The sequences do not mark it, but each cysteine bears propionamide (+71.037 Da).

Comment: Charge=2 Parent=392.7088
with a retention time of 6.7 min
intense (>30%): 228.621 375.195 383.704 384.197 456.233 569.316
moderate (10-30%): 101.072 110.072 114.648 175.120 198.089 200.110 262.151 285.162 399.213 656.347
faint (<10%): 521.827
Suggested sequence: QSLGHSR - 99%
Modified residues: none
Elemental formula: C31H53N13O11
Error: +5.5 ppm
Share of listed intensity explained: 88%
Backbone bonds with an ion: 6 of 6
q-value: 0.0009
Observed mass: 783.403 Da
Residues whose order the peaks leave open: none
Identified fragments: 175.120: y1 +R; 262.151: y2 +S; 399.213: y3 +H; 456.233: y4 +G; 228.621: y4++; 569.316: y5 +L; 285.162: y5++; 656.347: y6 +S; 198.089: b2-H2O; 101.072: a1; 383.704: precursor-H2O++; 384.197: precursor-NH3++; 110.072: imm. H

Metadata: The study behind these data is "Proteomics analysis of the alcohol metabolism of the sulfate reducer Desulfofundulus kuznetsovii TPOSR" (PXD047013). Species: Desulfofundulus sp. TPOSR. Sample details: strain: TPOSR (DSM 110707); genome: GCF_011393055.1; material: cells; treatment: lactate (20 mM) as electron donor; time: mid-exponential phase. The peptides come from proteins digested with trypsin. Spectra from Orbitrap Exploris 480, fragmentation method HCD.